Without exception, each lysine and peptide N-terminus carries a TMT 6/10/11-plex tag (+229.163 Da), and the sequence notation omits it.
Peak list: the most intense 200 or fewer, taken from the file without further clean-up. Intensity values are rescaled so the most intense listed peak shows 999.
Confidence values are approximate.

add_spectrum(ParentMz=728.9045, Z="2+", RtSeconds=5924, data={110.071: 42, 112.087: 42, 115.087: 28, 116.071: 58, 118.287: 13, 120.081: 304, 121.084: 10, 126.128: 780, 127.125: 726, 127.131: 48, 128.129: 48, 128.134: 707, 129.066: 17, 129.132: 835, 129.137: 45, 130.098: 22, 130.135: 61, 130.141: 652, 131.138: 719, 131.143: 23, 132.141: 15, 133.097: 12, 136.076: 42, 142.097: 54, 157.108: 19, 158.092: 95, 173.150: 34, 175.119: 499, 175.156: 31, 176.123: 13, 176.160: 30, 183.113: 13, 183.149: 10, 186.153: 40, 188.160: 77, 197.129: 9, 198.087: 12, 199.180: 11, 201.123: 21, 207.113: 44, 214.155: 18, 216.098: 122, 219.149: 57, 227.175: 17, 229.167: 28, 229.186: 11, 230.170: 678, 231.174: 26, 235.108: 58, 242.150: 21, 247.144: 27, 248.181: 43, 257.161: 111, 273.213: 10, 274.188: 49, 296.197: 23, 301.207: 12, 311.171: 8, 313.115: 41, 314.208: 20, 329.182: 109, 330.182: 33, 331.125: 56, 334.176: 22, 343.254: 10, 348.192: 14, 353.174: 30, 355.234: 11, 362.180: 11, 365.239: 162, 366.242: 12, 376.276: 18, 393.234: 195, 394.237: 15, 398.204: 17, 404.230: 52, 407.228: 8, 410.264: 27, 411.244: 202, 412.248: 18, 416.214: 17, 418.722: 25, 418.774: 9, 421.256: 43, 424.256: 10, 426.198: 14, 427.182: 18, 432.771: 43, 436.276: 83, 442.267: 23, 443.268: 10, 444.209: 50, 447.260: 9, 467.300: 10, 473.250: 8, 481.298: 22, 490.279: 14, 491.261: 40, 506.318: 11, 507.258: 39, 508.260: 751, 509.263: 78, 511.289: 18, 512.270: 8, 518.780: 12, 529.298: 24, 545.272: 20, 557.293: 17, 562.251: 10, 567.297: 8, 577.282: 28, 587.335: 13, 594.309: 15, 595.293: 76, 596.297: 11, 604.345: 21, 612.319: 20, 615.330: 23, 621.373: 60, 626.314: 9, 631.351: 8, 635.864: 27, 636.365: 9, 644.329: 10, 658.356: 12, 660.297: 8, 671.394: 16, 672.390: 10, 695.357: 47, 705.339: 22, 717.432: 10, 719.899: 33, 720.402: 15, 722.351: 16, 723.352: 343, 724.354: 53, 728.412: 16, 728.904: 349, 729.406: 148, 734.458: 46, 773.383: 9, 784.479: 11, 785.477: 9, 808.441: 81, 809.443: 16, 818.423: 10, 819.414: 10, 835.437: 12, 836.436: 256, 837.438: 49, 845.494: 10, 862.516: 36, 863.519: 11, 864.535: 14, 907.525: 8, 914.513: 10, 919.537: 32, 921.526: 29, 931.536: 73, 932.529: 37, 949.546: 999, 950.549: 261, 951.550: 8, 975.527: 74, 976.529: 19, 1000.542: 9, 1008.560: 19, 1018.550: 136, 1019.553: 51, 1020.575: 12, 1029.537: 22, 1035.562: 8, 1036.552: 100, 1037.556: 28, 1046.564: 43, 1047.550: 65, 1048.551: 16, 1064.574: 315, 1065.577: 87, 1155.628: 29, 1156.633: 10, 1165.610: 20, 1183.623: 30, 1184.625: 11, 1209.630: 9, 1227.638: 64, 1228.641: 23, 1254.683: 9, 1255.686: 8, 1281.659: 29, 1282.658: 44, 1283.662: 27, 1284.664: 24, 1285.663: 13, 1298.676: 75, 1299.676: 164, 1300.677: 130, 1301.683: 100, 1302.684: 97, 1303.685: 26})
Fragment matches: y1 at 175.12, y2 at 274.19, y3 at 421.26, y5 at 621.37, y6 at 734.46, y7 at 862.52, y8 at 949.55, y9 at 1064.57, b1 at 393.23, b2 at 508.26, b3 at 595.29, b4 at 723.35, b5 at 836.44, b7 at 1036.55, b8 at 1183.62, y1-H2O at 157.11, y1-NH3 at 158.09, y2-NH3 at 257.16, y3-NH3 at 404.23, y4-H2O at 490.28, y4-NH3 at 491.26, y5-NH3 at 604.35, y6-NH3 at 717.43, y7-NH3 at 845.49, y8-H2O at 931.54, y8-NH3 at 932.53, y9-H2O at 1046.56, y9-NH3 at 1047.55, b3-H2O at 577.28, b4-H2O at 705.34, b5-H2O at 818.42, b5-NH3 at 819.41, b7-H2O at 1018.55, b8-H2O at 1165.61, a1 at 365.24, a3 at 567.30, a4 at 695.36, a5 at 808.44, a7 at 1008.56, a8 at 1155.63, prec-H2O++ at 719.90, prec++ at 728.90, internal LS-H2O at 183.11, internal SQ-H2O at 198.09, internal LL-CO at 199.18, internal LS at 201.12, internal SF-CO at 207.11, internal QL-CO at 214.16, internal SQ at 216.10, internal FV-CO at 219.15, internal LL at 227.18, internal SF at 235.11, internal QL at 242.15, internal FV at 247.14, internal LLS-H2O at 296.20, internal SQL-H2O at 311.17, internal N[+0.9840]SQ-H2O at 313.12, internal LLS at 314.21, internal SQL at 329.18, internal LSF-H2O at 330.18, internal N[+0.9840]SQ at 331.13, internal SFV at 334.18, internal LSF at 348.19, internal QLL at 355.23, internal SQLL at 442.27, internal N[+0.9840]SQL at 444.21, internal LSFV at 447.26, R-NH3 immonium at 112.09, F immonium at 120.08, Y immonium at 136.08, cleaved tag at 230.17, reporter at 126.13, reporter at 127.13, reporter at 127.13, reporter at 128.13, reporter at 128.13, reporter at 129.13, reporter at 129.14, reporter at 130.14, reporter at 130.14, reporter at 131.14, reporter at 131.14, F immonium isotope at 121.08, reporter isotope at 132.14, y1 isotope at 176.12, cleaved tag isotope at 231.17, a1 isotope at 366.24, b1 isotope at 394.24, internal SQLL isotope at 443.27, b2 isotope at 509.26, b3 isotope at 596.30, prec-H2O++ isotope at 720.40, b4 isotope at 724.35, prec++ isotope at 729.41, a5 isotope at 809.44, b5 isotope at 837.44, y7 isotope at 863.52, y8 isotope at 950.55, y8 2nd isotope at 951.55, b7-H2O isotope at 1019.55, b7 isotope at 1037.56, y9-NH3 isotope at 1048.55, y9 isotope at 1065.58, a8 isotope at 1156.63, b8 isotope at 1184.63
Top hit: YN[+0.9840]SQLLSFVR
Estimated confidence: 0.99
Modified residues: deamidation on N2
Elemental formula: C64[13C]4H106N15[15N]O19
Precursor error: +1.4 ppm
Share of listed intensity explained: 83%
Backbone bonds with an ion: 8 of 9
From protein: Transferrin receptor protein 1 (TFRC, P02786)
Location: 614-623
Observed mass: 1455.794 Da

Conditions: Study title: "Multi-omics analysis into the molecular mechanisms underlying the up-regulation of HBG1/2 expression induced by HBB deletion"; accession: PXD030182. The sample analysed here came from Homo sapiens. The sample: strain: HUDEP2; material: cells; mixed conditions: wild type and HBB knockout. The digest was prepared with trypsin. Acquired on LTQ Orbitrap with HCD.